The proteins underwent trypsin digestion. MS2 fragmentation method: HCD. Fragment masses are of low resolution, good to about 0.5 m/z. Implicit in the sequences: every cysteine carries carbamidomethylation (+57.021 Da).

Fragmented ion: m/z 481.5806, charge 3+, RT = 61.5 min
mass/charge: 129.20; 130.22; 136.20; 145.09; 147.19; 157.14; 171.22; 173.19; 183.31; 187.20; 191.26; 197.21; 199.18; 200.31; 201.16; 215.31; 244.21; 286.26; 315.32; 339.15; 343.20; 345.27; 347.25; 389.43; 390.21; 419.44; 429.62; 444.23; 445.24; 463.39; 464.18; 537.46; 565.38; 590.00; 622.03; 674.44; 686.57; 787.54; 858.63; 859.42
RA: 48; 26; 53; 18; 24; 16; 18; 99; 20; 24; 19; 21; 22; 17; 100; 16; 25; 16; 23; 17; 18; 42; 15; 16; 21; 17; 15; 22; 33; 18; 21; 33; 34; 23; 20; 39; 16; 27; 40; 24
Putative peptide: AELN(+0.98)GVALHFEGGK (probable, 85%) or anything else (outside chance, 15%)
Elemental formula: C64H99N17O21; Precursor error: -0.1 ppm; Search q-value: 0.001; Stretches of unproven order: G5-V6, E11-G13
Fragment assignments:
ion	m/z
y1	147.19
y4	390.21
y5	537.46
y6	674.44
y7	787.54
y8	858.63
y10^3	339.15
y11^2	565.38
y12^2	622.03
y13^2	686.57
b2	201.16
b4^2	215.31
y1-H2O	129.20
y2-NH3	187.20
y3-NH3	244.21
a2	173.19
a3	286.26